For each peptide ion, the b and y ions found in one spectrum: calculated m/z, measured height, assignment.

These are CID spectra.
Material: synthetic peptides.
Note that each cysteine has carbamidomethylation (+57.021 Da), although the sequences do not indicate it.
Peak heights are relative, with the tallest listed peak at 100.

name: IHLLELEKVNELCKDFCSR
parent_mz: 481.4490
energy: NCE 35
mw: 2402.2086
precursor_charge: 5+
productMz: [175.119,211.594,239.163,251.150,262.151,271.462,285.129,303.684,324.806,326.199,342.642,359.222,360.226,362.500,364.234,397.236,406.690,422.182,424.747,440.250,443.529,477.945,486.705,488.795,519.250,531.289,538.329,543.247,562.264,569.250,595.351,599.959,606.361,612.329,642.973,659.872,664.790,680.668,684.277,714.324,714.696,716.414,718.362,719.445,764.049,778.371,796.429,812.372,848.488,860.477,976.583,1075.651,1077.040]
abundance: [1,1,1,3,5,3,1,12,2,1,1,1,7,6,6,2,5,6,3,11,1,1,18,1,4,1,1,14,26,7,6,55,11,4,6,100,1,1,12,1,1,2,1,1,1,1,1,1,1,1,1,1,1]
annotation: ["y(1)","y(3)^2","b(4)^2","b(2)","y(2)","y(6)^3","y(4)^2","b(5)^2","y(7)^3","b(8)^3","y(5)^2","b(9)^3","b(6)^2","y(8)^3","b(3)","b(10)^3","y(6)^2","y(3)","b(7)^2","b(11)^3","y(10)^3","b(12)^3","y(7)^2","b(8)^2","y(12)^3","b(13)^3","b(9)^2","y(8)^2","y(13)^3","y(4)","b(10)^2","y(14)^3","b(5)","b(15)^3","y(15)^3","b(11)^2","y(10)^2","y(16)^3","y(5)","y(11)^2","b(17)^3","b(12)^2","y(17)^3","b(6)","y(18)^3","y(12)^2","b(13)^2","y(6)","b(7)","b(14)^2","b(8)","b(9)","y(17)^2"]

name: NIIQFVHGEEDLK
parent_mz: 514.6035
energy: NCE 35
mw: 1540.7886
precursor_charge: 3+
productMz: [147.113,188.116,228.134,260.197,317.158,341.218,375.224,414.198,455.251,463.733,469.277,504.266,519.772,537.267,584.293,601.296,616.345,633.309,641.807,690.330,698.349,714.380,715.414,827.389,852.473,909.494,926.458,1038.537,1073.526,1201.585]
abundance: [1,1,100,43,1,27,2,8,1,5,4,8,1,25,2,96,2,9,27,4,1,12,6,4,1,1,2,1,3,1]
annotation: ["y(1)","y(3)^2","b(2)","y(2)","y(5)^2","b(3)","y(3)","y(7)^2","b(8)^2","y(8)^2","b(4)","y(4)","b(9)^2","y(9)^2","b(10)^2","y(10)^2","b(5)","y(5)","b(11)^2","y(6)","b(12)^2","y(12)^2","b(6)","y(7)","b(7)","b(8)","y(8)","b(9)","y(9)","y(10)"]

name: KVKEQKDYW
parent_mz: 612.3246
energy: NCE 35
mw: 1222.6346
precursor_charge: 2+
productMz: [205.097,228.171,306.145,356.266,368.160,370.174,371.235,428.748,483.187,485.308,498.743,510.280,548.277,613.367,739.341,741.462,856.489,868.384,996.479,1019.552,1095.547]
abundance: [11,7,1,7,36,1,3,5,4,7,24,100,26,1,15,24,40,20,39,16,23]
annotation: ["y(1)","b(2)","y(4)^2","b(3)","y(2)","y(5)^2","b(6)^2","b(7)^2","y(3)","b(4)","y(7)^2","b(8)^2","y(8)^2","b(5)","y(5)","b(6)","b(7)","y(6)","y(7)","b(8)","y(8)"]

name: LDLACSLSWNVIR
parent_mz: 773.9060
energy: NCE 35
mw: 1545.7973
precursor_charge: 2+
productMz: [229.118,288.203,342.202,387.271,413.239,444.259,501.314,567.790,573.270,603.308,659.850,660.302,687.394,717.364,773.386,774.426,860.418,887.510,974.542,1046.498,1134.572,1160.541,1205.609,1259.609,1318.694,1372.693,1433.721]
abundance: [4,29,13,19,22,3,79,17,22,14,40,46,81,15,1,1,21,47,93,26,100,10,31,32,3,29,1]
annotation: ["b(2)","y(2)","b(3)","y(3)","b(4)","y(7)^2","y(4)","y(9)^2","b(5)","y(10)^2","y(11)^2","b(6)","y(5)","y(12)^2","b(7)","y(6)","b(8)","y(7)","y(8)","b(9)","y(9)","b(10)","y(10)","b(11)","y(11)","b(12)","y(12)"]